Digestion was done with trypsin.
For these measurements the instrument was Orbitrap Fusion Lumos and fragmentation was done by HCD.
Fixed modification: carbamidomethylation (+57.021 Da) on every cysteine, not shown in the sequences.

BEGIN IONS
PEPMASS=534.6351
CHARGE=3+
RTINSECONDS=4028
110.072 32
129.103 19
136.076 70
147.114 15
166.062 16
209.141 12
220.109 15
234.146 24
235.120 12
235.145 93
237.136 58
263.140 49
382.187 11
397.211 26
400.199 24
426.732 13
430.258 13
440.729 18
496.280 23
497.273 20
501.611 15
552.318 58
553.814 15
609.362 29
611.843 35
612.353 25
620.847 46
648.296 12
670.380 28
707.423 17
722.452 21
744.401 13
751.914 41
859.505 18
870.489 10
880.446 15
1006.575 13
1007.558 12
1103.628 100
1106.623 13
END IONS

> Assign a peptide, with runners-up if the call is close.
{"VYVHPFHLLVYSK": "99%"}

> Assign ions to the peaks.
immonium H = 110.072 | y1-18 = 129.103 | immonium Y = 136.076 | y1 = 147.114 | internal VH-28 = 209.141 | y2 = 234.146 | internal HP = 235.120 | a2 = 235.145 | internal VH = 237.136 | b2 = 263.140 | internal HPF = 382.187 | y3 = 397.211 | internal YVH = 400.199 | y7(2+) = 430.258 | b7(2+) = 440.729 | y4 = 496.280 | b8(2+) = 497.273 | y12(3+) = 501.611 | y9(2+) = 552.318 | b9(2+) = 553.814 | y5 = 609.362 | y10-18(2+) = 611.843 | y10(2+) = 620.847 | y11(2+) = 670.380 | internal PFHLLV = 707.423 | y6 = 722.452 | y12(2+) = 751.914 | y7 = 859.505 | b7 = 880.446 | y8 = 1006.575 | y9 = 1103.628 | b9 = 1106.623